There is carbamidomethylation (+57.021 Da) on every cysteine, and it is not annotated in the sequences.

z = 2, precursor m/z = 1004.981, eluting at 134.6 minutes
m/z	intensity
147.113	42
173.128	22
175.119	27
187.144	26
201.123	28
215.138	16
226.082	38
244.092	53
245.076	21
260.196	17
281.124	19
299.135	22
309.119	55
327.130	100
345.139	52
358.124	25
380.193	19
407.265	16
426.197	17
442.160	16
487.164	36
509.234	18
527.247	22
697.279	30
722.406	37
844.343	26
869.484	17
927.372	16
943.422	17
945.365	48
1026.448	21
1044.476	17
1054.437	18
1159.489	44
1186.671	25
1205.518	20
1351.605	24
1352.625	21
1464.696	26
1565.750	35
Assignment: ENTVTIDDDHFTVDFIK
Estimated confidence: high
PTMs: none | Bond coverage: 9 of 16 | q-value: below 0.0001
Peak labels: 327.130 b3-H2O | 244.092 b2 | 345.139 b3 | 147.113 y1 | 226.082 b2-H2O | 722.406 y6 | 1565.750 y13 | 201.123 internal TV | 1464.696 y12 | 187.144 internal TI-CO | 1351.605 y11 | 527.247 b5-H2O | 173.128 internal TV-CO | 260.196 y2 | 426.197 b4-H2O | 407.265 y3 | 215.138 internal TI

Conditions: Organism: Schistosoma mansoni. Conditions of this sample: material: male head; time: adult, 45 days after mouse infection; sex: male. Protease for the digest: trypsin.